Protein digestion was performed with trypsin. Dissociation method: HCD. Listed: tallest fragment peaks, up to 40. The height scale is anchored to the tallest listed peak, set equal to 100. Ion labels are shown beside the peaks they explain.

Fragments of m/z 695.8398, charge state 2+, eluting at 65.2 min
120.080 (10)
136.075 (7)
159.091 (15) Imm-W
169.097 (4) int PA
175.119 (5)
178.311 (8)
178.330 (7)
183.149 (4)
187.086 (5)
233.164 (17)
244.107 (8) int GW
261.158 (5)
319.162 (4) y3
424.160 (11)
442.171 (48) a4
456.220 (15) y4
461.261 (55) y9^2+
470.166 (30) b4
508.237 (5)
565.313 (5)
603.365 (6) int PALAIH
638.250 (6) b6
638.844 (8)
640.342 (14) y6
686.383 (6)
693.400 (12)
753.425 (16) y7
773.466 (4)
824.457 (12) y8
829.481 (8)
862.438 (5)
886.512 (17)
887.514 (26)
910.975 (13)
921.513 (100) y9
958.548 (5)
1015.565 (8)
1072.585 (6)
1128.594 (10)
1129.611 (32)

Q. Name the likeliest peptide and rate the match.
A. (pyro)-QDGWPALAIHGDK
Confidence: 0.99

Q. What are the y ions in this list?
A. y3, y4, y6, y7, y8 and y9.

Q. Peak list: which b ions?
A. b4 and b6.

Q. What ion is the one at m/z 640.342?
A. At m/z 640.342: y6, corresponding to the last 6 residues (AIHGDK), charge 1+.

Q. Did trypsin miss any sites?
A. There are none.